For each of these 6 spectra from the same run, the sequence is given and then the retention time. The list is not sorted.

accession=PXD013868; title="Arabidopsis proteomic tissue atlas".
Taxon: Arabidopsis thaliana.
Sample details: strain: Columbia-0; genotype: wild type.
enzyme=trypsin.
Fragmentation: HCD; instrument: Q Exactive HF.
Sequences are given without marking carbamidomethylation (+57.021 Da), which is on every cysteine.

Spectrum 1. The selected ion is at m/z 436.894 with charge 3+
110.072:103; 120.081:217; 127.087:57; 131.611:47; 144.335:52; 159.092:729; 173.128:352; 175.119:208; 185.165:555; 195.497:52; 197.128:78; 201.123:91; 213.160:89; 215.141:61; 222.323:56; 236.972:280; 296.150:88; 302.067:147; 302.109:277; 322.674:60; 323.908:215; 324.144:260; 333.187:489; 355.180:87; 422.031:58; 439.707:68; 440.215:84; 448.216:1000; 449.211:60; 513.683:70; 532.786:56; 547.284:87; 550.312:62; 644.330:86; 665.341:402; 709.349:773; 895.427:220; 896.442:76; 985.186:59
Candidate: HWILDPVDGTR
Est. probability: 99%
Other contenders: none
Fragment annotation:
110.072: imm(H)
159.092: imm(W)
175.119: y1
197.128: PV internal
296.150: a2
322.674: y6(2+)
324.144: b2
333.187: y3
448.216: y4
547.284: y5
550.312: b4
644.330: y6
665.341: b5
Recorded at 75.2 min

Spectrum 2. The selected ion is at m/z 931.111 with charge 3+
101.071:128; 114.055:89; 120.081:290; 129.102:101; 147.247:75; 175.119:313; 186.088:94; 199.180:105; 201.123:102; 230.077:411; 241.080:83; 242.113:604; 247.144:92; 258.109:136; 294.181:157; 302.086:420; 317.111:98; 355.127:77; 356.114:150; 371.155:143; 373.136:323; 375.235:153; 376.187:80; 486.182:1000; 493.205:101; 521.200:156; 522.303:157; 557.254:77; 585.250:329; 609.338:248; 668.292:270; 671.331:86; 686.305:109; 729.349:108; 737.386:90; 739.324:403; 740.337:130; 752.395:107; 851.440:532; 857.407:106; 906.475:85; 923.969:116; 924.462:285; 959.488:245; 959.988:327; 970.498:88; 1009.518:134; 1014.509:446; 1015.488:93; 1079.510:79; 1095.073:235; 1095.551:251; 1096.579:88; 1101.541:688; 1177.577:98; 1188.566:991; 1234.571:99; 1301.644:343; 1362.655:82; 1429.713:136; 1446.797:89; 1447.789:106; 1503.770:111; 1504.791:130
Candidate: DNSGFIDDKELQGALSSYNQSFSIR
Est. probability: 99%
Other contenders: none
Fragment annotation:
101.071: imm(Q)
120.081: imm(F)
175.119: y1
230.077: b2
317.111: b3
356.114: b4-18
375.235: y3
376.187: FID internal
493.205: a5
521.200: b5
522.303: y4
609.338: y5
737.386: y6
851.440: y7
1014.509: y8
1079.510: y19(2+)
1101.541: y9
1188.566: y10
1234.571: b11
1301.644: y11
1429.713: y13
Recorded at 100.1 min

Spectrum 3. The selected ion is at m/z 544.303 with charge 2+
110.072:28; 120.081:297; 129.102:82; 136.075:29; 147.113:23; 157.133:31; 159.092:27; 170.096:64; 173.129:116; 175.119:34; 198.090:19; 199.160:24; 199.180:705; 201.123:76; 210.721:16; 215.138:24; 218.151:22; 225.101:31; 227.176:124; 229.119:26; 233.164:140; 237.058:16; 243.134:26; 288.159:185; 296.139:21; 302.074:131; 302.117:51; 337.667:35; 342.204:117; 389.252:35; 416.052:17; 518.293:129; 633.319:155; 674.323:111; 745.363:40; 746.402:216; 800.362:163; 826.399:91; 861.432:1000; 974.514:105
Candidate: LIDLDELTR
Est. probability: 99%
Other contenders: none
Fragment annotation:
175.119: y1
199.180: a2
201.123: ID-28 internal
215.138: LT internal
227.176: b2
229.119: ID internal
243.134: EL internal
342.204: b3
389.252: y3
518.293: y4
633.319: y5
746.402: y6
861.432: y7
974.514: y8
Recorded at 85.7 min

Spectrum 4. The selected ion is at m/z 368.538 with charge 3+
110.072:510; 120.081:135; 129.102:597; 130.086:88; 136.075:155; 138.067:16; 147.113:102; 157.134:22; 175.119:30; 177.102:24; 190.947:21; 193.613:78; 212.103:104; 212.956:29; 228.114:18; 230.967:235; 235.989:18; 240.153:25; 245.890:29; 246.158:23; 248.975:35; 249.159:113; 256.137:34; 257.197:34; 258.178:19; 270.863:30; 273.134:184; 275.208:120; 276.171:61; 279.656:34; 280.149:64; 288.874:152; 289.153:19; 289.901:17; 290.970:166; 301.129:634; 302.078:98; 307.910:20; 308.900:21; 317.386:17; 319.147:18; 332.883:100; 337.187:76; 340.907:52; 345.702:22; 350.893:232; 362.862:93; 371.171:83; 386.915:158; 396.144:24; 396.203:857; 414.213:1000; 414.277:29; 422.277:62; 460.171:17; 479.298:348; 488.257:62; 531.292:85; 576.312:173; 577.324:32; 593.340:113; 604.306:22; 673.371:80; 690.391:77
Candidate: HYLPNGFKK
Est. probability: 99%
Other contenders: none
Fragment annotation:
110.072: imm(H)
120.081: imm(F)
129.102: y1-18
130.086: y1-17
136.075: imm(Y)
147.113: y1
212.103: PN internal
240.153: y4(2+)
256.137: b4(2+)
257.197: y2-18
258.178: y2-17
273.134: a2
275.208: y2
276.171: FK internal
301.129: b2
337.187: y6-17(2+)
345.702: y6(2+)
362.862: precursor-17(3+)
396.203: b3-18
414.213: b3
422.277: y3
479.298: y4
576.312: y5-17
593.340: y5
673.371: y6-17
690.391: y6
Recorded at 34.1 min

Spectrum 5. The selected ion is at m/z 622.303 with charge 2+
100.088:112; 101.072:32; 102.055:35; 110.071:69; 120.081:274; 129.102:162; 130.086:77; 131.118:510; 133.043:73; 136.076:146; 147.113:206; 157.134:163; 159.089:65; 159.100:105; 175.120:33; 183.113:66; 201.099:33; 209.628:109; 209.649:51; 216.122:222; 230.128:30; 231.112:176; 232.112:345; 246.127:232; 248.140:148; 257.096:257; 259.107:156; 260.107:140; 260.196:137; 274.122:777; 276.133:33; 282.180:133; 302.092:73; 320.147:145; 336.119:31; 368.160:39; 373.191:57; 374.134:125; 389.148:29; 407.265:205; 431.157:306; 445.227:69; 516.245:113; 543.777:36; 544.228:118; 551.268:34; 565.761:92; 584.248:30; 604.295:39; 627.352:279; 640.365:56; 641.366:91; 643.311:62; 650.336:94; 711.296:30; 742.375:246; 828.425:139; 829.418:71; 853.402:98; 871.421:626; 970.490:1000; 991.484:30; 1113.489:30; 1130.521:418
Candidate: ICVEDGYFLK
Est. probability: 99%
Other contenders: none
Fragment annotation:
102.055: imm(E)
120.081: imm(F)
129.102: y1-18
130.086: y1-17
133.043: imm(C(cam))
136.076: imm(Y)
147.113: y1
232.112: CV-28 internal
246.127: a2
260.107: CV internal
260.196: y2
274.122: b2
336.119: DGY internal
368.160: GYF internal
373.191: b3
389.148: CVE internal
407.265: y3
565.761: y9(2+)
627.352: y5
742.375: y6
853.402: y7-18
871.421: y7
970.490: y8
1113.489: y9-17
1130.521: y9
Recorded at 76.9 min

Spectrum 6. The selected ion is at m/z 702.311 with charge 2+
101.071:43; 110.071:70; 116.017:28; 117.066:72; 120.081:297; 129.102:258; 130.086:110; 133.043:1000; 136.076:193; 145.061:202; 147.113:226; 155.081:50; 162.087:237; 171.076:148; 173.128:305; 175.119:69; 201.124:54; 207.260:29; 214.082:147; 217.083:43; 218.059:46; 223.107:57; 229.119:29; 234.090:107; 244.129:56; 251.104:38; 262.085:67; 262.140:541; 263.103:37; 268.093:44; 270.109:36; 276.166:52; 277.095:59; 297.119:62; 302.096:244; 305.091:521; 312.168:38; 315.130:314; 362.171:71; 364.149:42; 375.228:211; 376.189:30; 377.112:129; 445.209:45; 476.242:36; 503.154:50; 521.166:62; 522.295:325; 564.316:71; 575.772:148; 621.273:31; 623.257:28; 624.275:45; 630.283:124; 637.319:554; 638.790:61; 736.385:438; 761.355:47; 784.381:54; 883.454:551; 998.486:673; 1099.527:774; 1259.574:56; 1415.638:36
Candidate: SGCTDFVDFIDK
Est. probability: 99%
Other contenders: none
Fragment annotation:
117.066: a2
120.081: imm(F)
129.102: y1-18
130.086: y1-17
133.043: imm(C(cam))
145.061: b2
147.113: y1
201.124: ID-28 internal
217.083: TD internal
218.059: GC internal
229.119: ID internal
234.090: CT-28 internal
244.129: y2-18
262.085: CT internal
262.140: y2
263.103: DF internal
277.095: a3
305.091: b3
362.171: DFV internal
364.149: TDF internal
375.228: y3
376.189: DFI internal
377.112: CTD internal
503.154: b5-18
521.166: b5
522.295: y4
621.273: y10-18(2+)
630.283: y10(2+)
637.319: y5
736.385: y6
883.454: y7
998.486: y8
1099.527: y9
1259.574: y10
Recorded at 87.4 min